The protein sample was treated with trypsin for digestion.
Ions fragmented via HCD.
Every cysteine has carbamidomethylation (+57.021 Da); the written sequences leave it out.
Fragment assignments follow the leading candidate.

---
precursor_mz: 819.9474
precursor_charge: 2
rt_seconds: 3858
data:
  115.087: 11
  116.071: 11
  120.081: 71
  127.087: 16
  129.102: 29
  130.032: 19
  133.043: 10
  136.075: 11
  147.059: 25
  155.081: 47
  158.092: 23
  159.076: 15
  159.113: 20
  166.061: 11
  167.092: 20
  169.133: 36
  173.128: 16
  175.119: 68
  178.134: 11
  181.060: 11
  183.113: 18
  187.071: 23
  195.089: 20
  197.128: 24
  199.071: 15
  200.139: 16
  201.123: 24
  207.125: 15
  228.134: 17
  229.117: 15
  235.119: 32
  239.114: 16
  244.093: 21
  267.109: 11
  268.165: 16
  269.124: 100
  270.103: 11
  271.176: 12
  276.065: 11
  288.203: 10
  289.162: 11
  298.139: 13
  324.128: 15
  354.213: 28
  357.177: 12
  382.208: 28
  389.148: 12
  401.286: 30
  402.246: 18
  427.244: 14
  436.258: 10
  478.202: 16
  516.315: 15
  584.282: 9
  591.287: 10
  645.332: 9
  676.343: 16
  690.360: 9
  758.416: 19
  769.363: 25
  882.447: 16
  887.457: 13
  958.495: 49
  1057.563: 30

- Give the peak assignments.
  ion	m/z
y1	175.119
y3	289.162
y4	402.246
y6	645.332
y7	758.416
y8	887.457
y9	958.495
y10	1057.563
b2	201.123
y1-17	158.092
b2-18	183.113
a2	173.128
int(IGG)	228.134
int(PGN)	269.124
int(ELN)	357.177
int(PGNL)	382.208

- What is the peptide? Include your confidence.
  LSPGNLVAELNEIGGR
Certainty: high, 99%

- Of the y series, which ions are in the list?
  y1, y3, y4, y6, y7, y8, y9 and y10.

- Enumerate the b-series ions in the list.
  b2.

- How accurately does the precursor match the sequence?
  That is an error of +4.0 ppm, since the calculated m/z is 819.9441.